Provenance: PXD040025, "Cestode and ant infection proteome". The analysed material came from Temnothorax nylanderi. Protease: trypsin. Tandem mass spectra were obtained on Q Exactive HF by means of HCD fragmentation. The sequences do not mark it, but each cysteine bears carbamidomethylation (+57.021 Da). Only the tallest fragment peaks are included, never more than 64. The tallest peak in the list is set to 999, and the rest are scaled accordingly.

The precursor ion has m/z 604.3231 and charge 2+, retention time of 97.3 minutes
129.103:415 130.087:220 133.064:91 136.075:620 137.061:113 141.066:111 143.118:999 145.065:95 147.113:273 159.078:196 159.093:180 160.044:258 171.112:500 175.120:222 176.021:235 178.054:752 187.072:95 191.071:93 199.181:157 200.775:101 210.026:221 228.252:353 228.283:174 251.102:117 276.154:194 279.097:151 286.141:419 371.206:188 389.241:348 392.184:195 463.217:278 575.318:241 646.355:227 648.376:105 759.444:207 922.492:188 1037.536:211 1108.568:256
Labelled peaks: 147.113: y1, 276.154: y2, 389.241: y3, 575.318: y4, 646.355: y5, 759.444: y6, 922.492: y7, 1037.536: y8, 1108.568: y9, 171.112: b2, 286.141: b3, 129.103: y1-H2O, 130.087: y1-NH3, 143.118: a2, 159.078: internal AD-CO, 187.072: internal AD, 251.102: internal DY-CO, 279.097: internal DY, 371.206: internal LAW, 392.184: internal DYL, 463.217: internal ADYL, 136.075: imm(Y), 159.093: imm(W)
Match: VADYLAWIEK
Confidence: almost certain
Lower-ranked matches: none close
Mods: none
Molecular formula: C58H86N12O16
Calculated monoisotopic mass: 1206.6285 Da
Explained intensity: 69%
Backbone bonds with an ion: 9 of 9
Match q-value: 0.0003
Measured neutral mass: 1206.632 Da
Order not fixed by the main ion series: none